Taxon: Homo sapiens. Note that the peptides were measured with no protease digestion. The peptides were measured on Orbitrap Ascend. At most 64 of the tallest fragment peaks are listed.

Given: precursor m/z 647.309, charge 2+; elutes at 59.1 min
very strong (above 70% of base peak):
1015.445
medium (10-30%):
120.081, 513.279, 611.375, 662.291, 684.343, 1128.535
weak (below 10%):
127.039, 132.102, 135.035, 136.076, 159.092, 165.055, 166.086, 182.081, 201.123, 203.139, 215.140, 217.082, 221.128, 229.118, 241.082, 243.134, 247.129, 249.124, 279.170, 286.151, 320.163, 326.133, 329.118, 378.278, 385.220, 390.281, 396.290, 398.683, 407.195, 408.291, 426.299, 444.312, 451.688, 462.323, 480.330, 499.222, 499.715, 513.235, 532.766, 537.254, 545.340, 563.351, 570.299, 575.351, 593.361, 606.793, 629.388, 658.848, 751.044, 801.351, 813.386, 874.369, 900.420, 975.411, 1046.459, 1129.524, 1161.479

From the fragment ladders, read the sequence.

Neutral precursor mass: 1292.603 Da, from m/z 647.309 at charge 2+.

Reading from the N-terminal end, the b series starts at a proton (1.007):
b2 286.151: +285.144 = a mass that would fit E + R, or V + W
b3 385.220: +99.069 = V
b4 513.279: +128.059 = Q
b5 570.299: +57.020 = G
b6 684.343: +114.044 = N
b7 813.386: +129.043 = E
b8 900.420: +87.034 = S
b9 1015.445: +115.025 = D
b10 1128.535: +113.090 = L/I
Last b ion to MH+ minus water: 147.07 = F

That gives <gap 285.144>VQGNESDLF; these steps do not settle the rest. L = Leu or Ile.

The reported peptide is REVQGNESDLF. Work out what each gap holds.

RE weighs 285.144, for the gap of 285.144.
Total: 1292.600 Da calculated, 1292.603 Da from the precursor.

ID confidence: very strong, 99%
Assignments: 120.081 (Imm-F); 166.086 (y1); 201.123 (internal EV-CO); 217.082 (internal ES); 229.118 (internal EV); 279.170 (y2); 286.151 (b2); 385.220 (b3); 398.683 (b7-NH3 2+); 407.195 (b7 2+); 499.222 (b9-H2O 2+); 499.715 (b9-NH3 2+); 513.279 (b4); 570.299 (b5); 684.343 (b6); 813.386 (b7); 900.420 (b8); 1015.445 (b9); 1128.535 (b10)